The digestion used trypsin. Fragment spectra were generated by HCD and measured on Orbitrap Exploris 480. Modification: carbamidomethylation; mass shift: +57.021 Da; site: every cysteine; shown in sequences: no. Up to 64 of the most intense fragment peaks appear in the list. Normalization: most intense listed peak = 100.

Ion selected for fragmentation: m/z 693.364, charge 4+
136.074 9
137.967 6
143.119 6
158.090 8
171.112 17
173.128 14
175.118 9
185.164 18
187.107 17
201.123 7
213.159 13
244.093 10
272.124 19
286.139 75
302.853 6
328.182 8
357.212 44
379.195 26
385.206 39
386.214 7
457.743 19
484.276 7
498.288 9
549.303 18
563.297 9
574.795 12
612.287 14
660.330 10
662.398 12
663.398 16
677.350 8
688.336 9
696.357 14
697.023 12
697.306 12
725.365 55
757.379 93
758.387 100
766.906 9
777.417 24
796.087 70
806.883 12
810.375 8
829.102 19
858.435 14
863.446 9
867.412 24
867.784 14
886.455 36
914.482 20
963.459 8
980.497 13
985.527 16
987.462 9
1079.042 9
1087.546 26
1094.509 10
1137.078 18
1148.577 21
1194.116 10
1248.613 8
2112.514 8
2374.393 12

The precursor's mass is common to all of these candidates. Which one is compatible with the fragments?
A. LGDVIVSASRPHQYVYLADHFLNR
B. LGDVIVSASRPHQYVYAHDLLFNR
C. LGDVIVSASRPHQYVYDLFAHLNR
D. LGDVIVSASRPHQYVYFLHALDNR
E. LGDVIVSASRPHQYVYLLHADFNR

Answer: B
Count the b and y ions that match: 17 for A, 20 for B, 16 for C, 16 for D and 16 for E.

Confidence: very high
Annotated peaks:
758.387 y19³⁺
286.139 b3
796.087 y20³⁺
725.365 y18³⁺
357.212 a4
385.206 b4
886.455 y23³⁺
1087.546 y18²⁺
777.417 y6
1148.577 y9
914.482 y7
457.743 y7²⁺
829.102 y21³⁺
272.124 GDV internal
1137.078 y19²⁺
185.164 VI-CO internal
187.107 VS internal
171.112 b2
985.527 y8
696.357 y17³⁺
213.159 VI internal
662.398 y5
574.795 y9²⁺
498.288 b5
136.074 imm. Y
1079.042 y18-NH3²⁺
175.118 y1
158.090 y1-NH3
143.119 a2